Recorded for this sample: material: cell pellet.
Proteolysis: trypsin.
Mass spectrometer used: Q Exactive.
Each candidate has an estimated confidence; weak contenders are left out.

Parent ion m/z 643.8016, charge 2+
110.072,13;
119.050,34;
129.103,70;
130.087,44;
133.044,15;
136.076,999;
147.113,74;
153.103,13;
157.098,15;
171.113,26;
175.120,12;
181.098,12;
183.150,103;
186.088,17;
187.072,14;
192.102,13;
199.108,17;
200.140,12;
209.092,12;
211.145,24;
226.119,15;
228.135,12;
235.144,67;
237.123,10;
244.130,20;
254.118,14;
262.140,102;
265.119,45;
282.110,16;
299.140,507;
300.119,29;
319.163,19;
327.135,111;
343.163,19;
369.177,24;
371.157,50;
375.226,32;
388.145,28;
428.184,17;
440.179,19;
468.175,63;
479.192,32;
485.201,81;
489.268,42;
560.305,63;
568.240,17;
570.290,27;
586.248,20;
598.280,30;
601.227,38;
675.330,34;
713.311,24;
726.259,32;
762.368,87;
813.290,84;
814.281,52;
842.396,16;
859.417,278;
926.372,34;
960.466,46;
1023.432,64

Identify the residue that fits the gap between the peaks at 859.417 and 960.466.
gap=101.049; residue=threonine (T); residue mass=101.048

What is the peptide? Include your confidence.
1) YYTPSDANIDK | confident

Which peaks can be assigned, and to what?
y1 147.113
y2 262.140
y3 375.226
y4 489.268
y5 560.305
y6 675.330
y7 762.368
y8 859.417
y9 960.466
b2 327.135
b3 428.184
y1-H2O 129.103
y1-NH3 130.087
y2-H2O 244.130
y8-NH3 842.396
a2 299.140
internal TP-CO 171.113
internal TP-H2O 181.098
internal AN 186.088
internal DA 187.072
internal TP 199.108
internal NI-CO 200.140
internal NI 228.135
internal YT-CO 237.123
internal YT 265.119
internal PSD-H2O 282.110
internal PSD 300.119
internal NID 343.163
internal PSDA 371.157
internal SDAN 388.145
internal PSDAN 485.201
internal PSDANI 598.280
Y immonium 136.076